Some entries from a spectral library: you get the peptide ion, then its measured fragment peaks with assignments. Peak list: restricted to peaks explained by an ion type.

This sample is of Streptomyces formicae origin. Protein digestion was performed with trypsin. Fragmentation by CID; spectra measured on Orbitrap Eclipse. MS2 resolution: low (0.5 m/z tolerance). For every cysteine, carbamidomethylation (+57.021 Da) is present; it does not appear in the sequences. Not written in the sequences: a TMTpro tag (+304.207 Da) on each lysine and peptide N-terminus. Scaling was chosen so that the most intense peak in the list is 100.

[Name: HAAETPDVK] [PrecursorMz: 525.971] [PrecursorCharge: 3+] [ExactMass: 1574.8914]
[292.68, 6] = b3++
[357.13, 17] = b4++
[381.74, 100] = y4++
[398.70, 29] = b5-H2O++
[407.71, 67] = b5++
[432.25, 19] = y5++
[442.31, 4] = b1+
[451.28, 37] = y1+
[452.25, 5] = y1+ 13C
[513.92, 36] = b7++
[520.04, 51] = precursor-H2O+++
[550.39, 13] = y2+
[563.32, 26] = b8++
[584.28, 6] = b3+
[665.39, 9] = y3+
[713.40, 11] = b4+
[762.49, 49] = y4+
[763.44, 16] = y4+ 13C
[796.45, 7] = b5-H2O+
[814.45, 38] = b5+
[815.40, 11] = b5+ 13C
Posterior probability: 99%

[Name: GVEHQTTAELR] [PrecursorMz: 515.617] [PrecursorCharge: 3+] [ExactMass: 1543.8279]
[288.22, 63] = y2+
[364.16, 43] = b4++
[428.25, 100] = b5++
[461.36, 8] = b2+
[478.25, 19] = y8++
[478.88, 45] = b6++
[488.34, 9] = y4+
[509.98, 77] = precursor-H2O+++
[555.93, 7] = b8-H2O++
[589.33, 34] = y5+
[590.35, 51] = b3+
[620.32, 15] = b9-H2O++
[629.30, 72] = b9++
[690.38, 69] = y6+
[691.34, 13] = y6+ 13C
[727.40, 30] = b4+
[818.41, 32] = y7+
[819.42, 9] = y7+ 13C
Posterior probability: 99%